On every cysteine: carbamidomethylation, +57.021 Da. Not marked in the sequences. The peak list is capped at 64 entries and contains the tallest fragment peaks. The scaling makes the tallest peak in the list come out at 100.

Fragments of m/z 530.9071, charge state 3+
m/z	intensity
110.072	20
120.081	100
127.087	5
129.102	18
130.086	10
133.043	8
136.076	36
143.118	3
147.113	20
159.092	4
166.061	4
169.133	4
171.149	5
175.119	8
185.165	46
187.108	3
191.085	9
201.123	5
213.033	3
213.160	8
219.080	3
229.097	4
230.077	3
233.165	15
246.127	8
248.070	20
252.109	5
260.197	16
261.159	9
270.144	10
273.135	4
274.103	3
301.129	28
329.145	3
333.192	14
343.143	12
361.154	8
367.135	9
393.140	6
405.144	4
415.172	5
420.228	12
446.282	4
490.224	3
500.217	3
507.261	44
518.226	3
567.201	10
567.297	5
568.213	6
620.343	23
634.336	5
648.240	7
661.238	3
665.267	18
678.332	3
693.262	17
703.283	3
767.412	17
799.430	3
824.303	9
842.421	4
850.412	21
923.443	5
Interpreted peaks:
| m/z | ion |
|---|---|
| 147.11 | y1 +K |
| 260.20 | y2 +I |
| 420.23 | y3 +C |
| 507.26 | y4 +S |
| 620.34 | y5 +I |
| 767.41 | y6 +F |
| 301.13 | b2 +YH |
| 415.17 | b3 +N |
| 693.26 | b5 +DY |
| 824.30 | b6 +M |
| 129.10 | y1-H2O |
| 130.09 | y1-NH3 |
| 273.14 | a2 |
| 665.27 | a5 |
| 201.12 | internal-IS |
| 230.08 | internal-ND |
| 233.17 | internal-FI-CO |
| 248.07 | internal-SC |
| 252.11 | internal-HN |
| 261.16 | internal-FI |
| 343.14 | internal-ISC-H2O |
| 361.15 | internal-ISC |
| 367.14 | internal-HND |
| 393.14 | internal-NDY |
| 110.07 | Imm-H |
| 120.08 | Imm-F |
| 133.04 | Imm-C(cam) |
| 136.08 | Imm-Y |
Putative peptide: YHNDYMFISCIK (very strong, 99%)
Mods: only the fixed ones | Formula: C72H103N17O20S2 | Theoretical neutral mass: 1589.7007 Da | Precursor mass error: -0.8 ppm | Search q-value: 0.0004 | Taxon: Spodoptera frugiperda | Precursor neutral mass: 1589.699 Da | Stretches of unproven order: Y1-H2, D4-Y5

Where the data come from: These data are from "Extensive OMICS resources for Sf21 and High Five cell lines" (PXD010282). Species listed for the study: Spodoptera frugiperda and Trichoplusia ni. Sample details: strain: Sf21; material: cells; extract: tryptic peptides, high pH reversed-phase prefractionated; method: MaxQuant Andromeda peak list, HCD FTMS. Protein digestion was performed with trypsin. Multiply charged fragments may be listed at their singly charged m/z, since the data were charge-deconvoluted.